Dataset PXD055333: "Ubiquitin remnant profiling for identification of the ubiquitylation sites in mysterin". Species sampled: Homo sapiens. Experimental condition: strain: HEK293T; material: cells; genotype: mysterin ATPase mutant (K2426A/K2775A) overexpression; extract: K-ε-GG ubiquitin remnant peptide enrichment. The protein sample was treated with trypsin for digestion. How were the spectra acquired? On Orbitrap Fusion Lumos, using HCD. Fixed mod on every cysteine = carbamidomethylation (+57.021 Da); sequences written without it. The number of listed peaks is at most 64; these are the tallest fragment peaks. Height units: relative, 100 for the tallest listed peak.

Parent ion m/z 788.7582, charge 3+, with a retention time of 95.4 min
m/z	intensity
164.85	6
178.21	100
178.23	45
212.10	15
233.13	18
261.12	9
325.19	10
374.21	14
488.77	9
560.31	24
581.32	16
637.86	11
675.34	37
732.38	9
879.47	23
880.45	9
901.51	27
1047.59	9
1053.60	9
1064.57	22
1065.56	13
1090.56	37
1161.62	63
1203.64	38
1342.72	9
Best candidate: FKLDLDFPNLPYLLDGK[GG]NK
Confidence: 0.85
Mods: a diglycine remnant of ubiquitin on K17
Calculated monoisotopic mass: 2363.2525 Da
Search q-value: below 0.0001
Protein: Glutathione S-transferase Mu 3 (GSTM3, P21266)
Protein positions: 55-73
Organism: Homo sapiens
Neutral mass: 2363.253 Da
Stretches of unproven order: F1-D6, P8-N9, G16-K19
Ion assignments: 1161.62 [y9+] | 1203.64 [b10+] | 675.34 [y5+] | 1090.56 [b9+] | 901.51 [y7+] | 560.31 [y4+] | 879.47 [b7+] | 1064.57 [y8+] | 233.13 [internal-PY-CO] | 581.32 [y9++] | 212.10 [internal-PN] | 374.21 [internal-LPY] | 637.86 [y10++] | 325.19 [internal-PNL] | 261.12 [internal-PY] | 732.38 [b6+]